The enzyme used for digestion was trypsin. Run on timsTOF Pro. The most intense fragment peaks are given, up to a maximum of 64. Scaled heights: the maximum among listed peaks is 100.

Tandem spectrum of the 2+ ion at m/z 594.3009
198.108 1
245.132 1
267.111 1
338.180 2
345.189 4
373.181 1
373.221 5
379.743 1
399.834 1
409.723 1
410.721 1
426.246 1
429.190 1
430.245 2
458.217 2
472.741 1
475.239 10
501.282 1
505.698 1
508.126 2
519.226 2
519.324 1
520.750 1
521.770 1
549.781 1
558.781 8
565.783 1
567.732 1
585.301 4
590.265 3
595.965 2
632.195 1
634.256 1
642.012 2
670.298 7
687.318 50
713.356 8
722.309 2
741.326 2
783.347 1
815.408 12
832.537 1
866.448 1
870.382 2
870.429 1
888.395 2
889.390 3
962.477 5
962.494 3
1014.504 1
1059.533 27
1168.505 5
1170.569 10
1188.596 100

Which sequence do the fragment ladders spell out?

The precursor appears at m/z 594.3009 with charge 2+; its neutral mass is 1186.587 Da.

From the C-terminus, the y series, with water plus one proton (19.018) as its origin:
y2 338.180: +319.162 = a gap that may be R + Y (this step gives no order)
y3 475.239: +137.059 = H
y4 590.265: +115.026 = D
y5 687.318: +97.053 = P
y6 815.408: +128.090 = K
y7 962.477: +147.069 = F
y8 1059.533: +97.056 = P
Last y ion to whole peptide (MH+): 128.06 = a gap that may be Q, or A + G (this step gives no order)

b series, read from the N-terminus, beginning at a proton (1.007):
b(n) 373.181: +372.174 = tentatively W + W
b(n) 501.282: +128.101 = K
b(n) 713.356: +212.074 = a gap that may be D + P (this step gives no order)
Last b ion to whole peptide (MH+, less water): 456.23 = residues left unassigned

So far the sequence reads [128.06 Da]PFKPDH[319.162 Da], with masses in place of the unread parts.

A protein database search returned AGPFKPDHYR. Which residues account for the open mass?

128.06 Da is AG, whose residues add up to 128.059.
319.162 Da is YR, whose residues add up to 319.164.
Calculated mass 1186.588 Da; observed 1186.587 Da.

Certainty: secure, 99%
Annotated peaks: 338.180 = y2, 345.189 = a4, 373.181 = b4, 373.221 = int(PFK), 430.245 = int(GPFK), 458.217 = y3-NH3, 472.741 = y7-H2O 2+, 475.239 = y3, 501.282 = b5, 558.781 = y9 2+, 585.301 = int(PFKPD), 590.265 = y4, 670.298 = y5-NH3, 687.318 = y5, 713.356 = b7, 815.408 = y6, 962.477 = y7, 1059.533 = y8